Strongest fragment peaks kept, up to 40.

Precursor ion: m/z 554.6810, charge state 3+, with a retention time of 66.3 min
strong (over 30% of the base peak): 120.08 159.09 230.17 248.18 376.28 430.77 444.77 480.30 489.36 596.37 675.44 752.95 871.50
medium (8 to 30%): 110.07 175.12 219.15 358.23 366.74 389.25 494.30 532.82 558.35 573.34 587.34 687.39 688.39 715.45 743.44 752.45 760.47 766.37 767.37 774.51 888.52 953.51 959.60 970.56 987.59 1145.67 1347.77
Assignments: 376.28 y1+; 489.36 y2+; 675.44 y3+; 774.51 y4+; 760.47 b5+; 888.52 b6+; 444.77 b6++; 987.59 b7+; 494.30 b7++; 587.34 b8++; 596.37 b4-NH3+; 743.44 b5-NH3+; 871.50 b6-NH3+; 970.56 b7-NH3+; 959.60 a7+; 120.08 immonium F; 159.09 immonium W; 230.17 whole tag
Match: (+229.16)-GRLGFQVWLK(+229.16)
Estimated probability: 0.99
Alternative assignments: none
Mods: a TMT 6/10/11-plex tag on the N-terminus and a TMT 6/10/11-plex tag on K10; Error: +1.7 ppm; Intensity explained: 59%; Bonds covered: 5 of 9; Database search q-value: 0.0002; Organism: Homo sapiens; Measured neutral mass: 1661.021 Da

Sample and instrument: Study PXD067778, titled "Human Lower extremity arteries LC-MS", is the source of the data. Origin (species): Homo sapiens. Peptides were generated by digestion with trypsin. Tandem mass spectra were obtained on TripleTOF 5600 by means of HCD fragmentation.